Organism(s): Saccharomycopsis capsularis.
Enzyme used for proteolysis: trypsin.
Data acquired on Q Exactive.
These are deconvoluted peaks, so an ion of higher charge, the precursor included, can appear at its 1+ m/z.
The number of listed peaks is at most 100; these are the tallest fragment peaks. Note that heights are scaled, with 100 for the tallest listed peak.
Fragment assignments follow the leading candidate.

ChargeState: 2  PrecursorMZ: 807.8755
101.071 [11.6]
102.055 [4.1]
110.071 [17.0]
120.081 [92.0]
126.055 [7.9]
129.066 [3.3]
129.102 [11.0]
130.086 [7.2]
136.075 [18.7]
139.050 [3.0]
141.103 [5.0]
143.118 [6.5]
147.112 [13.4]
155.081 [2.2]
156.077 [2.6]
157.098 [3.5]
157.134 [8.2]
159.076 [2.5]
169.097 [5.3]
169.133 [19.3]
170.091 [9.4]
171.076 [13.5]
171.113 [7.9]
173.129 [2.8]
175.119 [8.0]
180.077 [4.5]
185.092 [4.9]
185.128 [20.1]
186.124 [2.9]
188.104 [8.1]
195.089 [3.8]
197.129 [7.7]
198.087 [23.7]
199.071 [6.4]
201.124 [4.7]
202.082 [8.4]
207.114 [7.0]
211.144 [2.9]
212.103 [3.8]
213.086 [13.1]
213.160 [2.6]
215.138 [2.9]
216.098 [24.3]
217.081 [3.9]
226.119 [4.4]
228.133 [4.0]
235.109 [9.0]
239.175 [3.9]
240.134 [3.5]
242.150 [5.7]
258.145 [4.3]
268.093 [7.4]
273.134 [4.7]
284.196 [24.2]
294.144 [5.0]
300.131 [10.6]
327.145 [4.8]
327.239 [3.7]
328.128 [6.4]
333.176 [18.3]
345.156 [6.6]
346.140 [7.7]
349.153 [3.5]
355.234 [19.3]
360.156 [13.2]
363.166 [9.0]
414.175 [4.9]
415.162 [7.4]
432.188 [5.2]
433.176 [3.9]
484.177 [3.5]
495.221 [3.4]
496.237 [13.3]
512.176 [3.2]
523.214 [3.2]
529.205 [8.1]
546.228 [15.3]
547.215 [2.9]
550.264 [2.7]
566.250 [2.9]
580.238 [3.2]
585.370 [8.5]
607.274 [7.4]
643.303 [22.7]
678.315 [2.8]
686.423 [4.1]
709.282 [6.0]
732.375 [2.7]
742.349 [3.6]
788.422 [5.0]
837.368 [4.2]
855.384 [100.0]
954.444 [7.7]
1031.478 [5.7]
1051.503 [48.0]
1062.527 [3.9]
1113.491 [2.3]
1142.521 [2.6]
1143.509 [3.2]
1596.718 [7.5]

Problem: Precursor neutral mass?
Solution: By the relation M = (m/z − 1.00728) × 2, M is 1613.736 Da.

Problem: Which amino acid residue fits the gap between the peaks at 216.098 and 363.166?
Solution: The gap equals 147.068 and corresponds to phenylalanine (F), which has a residue mass of 147.068.

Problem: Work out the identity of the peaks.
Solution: 147.11 y1, 333.18 y3, 496.24 y4, 643.30 y5, 855.38 y7, 954.44 y8, 1051.50 y9, 216.10 b2, 363.17 b3, 129.10 y1-H2O, 130.09 y1-NH3, 258.15 y2-H2O, 837.37 y7-H2O, 198.09 b2-H2O, 199.07 b2-NH3, 345.16 b3-H2O, 346.14 b3-NH3, 432.19 b4-H2O, 433.18 b4-NH3, 546.23 b5-H2O, 547.22 b5-NH3, 742.35 b7-H2O, 101.07 a1, 188.10 a2, 169.13 internal PV-CO, 185.09 internal PD-CO, 197.13 internal PV, 202.08 internal SN, 212.10 internal NP, 213.09 internal PD, 360.16 internal PDF, 523.21 internal PDFY, 580.24 internal PDFYG, 709.28 internal PDFYGE, 102.06 imm. E, 120.08 imm. F, 136.08 imm. Y

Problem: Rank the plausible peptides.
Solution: QSFSNPVPDFYGEK
Confidence: 99%

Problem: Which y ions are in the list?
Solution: y1, y3, y4, y5, y7, y8 and y9.